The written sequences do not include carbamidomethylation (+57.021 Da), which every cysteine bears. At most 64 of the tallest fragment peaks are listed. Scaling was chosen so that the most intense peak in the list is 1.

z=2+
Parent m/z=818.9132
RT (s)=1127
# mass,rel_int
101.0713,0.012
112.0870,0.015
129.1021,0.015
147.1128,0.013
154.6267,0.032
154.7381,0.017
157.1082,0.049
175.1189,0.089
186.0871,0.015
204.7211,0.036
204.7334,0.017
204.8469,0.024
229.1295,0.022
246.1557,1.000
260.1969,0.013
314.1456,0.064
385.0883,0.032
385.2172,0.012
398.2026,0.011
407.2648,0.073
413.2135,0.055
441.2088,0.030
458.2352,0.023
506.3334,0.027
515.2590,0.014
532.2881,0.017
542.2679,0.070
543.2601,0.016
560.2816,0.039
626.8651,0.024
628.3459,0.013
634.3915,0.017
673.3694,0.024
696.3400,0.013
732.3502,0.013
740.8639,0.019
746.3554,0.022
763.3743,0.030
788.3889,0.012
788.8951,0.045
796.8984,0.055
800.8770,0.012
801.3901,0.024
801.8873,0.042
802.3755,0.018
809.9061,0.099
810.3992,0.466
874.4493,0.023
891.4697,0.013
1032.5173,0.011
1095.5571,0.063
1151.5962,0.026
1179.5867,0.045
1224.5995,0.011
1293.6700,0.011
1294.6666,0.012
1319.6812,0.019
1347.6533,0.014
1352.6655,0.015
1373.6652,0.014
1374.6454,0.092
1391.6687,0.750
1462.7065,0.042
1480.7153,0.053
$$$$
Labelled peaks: 101.07 Q immonium; 112.09 R-NH3 immonium; 157.11 y(1)-H2O; 175.12 y(1); 229.13 y(2)-NH3; 246.16 y(2); 441.21 y(4)-NH3; 458.24 y(4); 542.27 b(4); 696.34 b(12)^2+; 732.35 y(13)-NH3^2+; 740.86 y(13)^2+; 746.36 b(6); 763.37 y(7); 809.91 p-H2O^2+; 810.40 p-NH3^2+; 874.45 b(7); 891.47 y(8); 1032.52 b(9); 1095.56 y(10); 1151.60 a(10); 1179.59 b(10); 1224.60 y(11); 1352.67 y(12); 1373.67 b(12)-H2O; 1374.65 b(12)-NH3; 1391.67 b(12); 1462.71 b(13); 1480.72 y(13)
Peptide: RQQEGFKGTFPDAR (99%)
Mods: none | Monoisotopic mass: 1635.8118 Da | Mass error: +0.1 ppm | Bond coverage: 10 of 13 | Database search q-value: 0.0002 | Species: Homo sapiens

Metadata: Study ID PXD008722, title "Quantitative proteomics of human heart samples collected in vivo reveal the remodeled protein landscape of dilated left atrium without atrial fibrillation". Organism: Homo sapiens. Recorded for this sample: material: right atrium biopsy; clinical group: mitral valve regurgitation; fraction: 7. Digestion enzyme: trypsin. These are HCD spectra acquired on Q Exactive.